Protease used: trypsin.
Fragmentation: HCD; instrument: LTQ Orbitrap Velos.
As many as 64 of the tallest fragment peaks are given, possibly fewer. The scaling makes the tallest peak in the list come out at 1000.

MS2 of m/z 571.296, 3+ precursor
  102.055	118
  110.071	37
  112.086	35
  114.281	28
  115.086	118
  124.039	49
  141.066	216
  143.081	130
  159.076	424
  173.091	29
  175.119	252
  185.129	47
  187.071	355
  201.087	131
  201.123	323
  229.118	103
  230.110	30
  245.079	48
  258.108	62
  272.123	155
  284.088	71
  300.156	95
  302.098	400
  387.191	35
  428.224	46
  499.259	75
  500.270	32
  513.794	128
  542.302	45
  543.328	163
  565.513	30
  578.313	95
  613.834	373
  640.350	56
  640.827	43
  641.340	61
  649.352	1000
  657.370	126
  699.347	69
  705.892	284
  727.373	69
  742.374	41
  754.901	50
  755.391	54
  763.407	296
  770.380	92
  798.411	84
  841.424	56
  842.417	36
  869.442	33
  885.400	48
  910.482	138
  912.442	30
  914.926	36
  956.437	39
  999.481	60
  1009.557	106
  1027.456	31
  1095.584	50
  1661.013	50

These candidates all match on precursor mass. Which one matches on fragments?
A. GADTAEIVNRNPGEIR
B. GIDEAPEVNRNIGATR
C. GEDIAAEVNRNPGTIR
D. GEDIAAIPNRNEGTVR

Answer: C (GEDIAAEVNRNPGTIR). Looking at matched b and y ions, we get 1 for A, 3 for B, 11 for C and 9 for D.

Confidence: 0.99
Annotated peaks: 175.119 [y1 +R]; 543.328 [y5]; 657.370 [y6 +N]; 513.794 [y9++ +VNR]; 578.313 [y10++ +E]; 613.834 [y11++ +A]; 649.352 [y12++ +A]; 705.892 [y13++ +I]; 763.407 [y14++ +D]; 187.071 [b2 +GE]; 302.098 [b3 +D]; 910.482 [y8-NH3]; 1009.557 [y9-NH3]; 754.901 [y14-NH3++]; 284.088 [b3-H2O]; 159.076 [a2]; 115.086 [internal-AA-CO]; 143.081 [internal-AA]; 173.091 [internal-AE-CO]; 185.129 [internal-IA]; 201.087 [internal-AE]; 201.123 [internal-DI-CO]; 229.118 [internal-DI]; 245.079 [internal-ED]; 272.123 [internal-AAE]; 300.156 [internal-DIA]; 499.259 [internal-EVNR]; 102.055 [immonium E]; 112.086 [immonium R-NH3]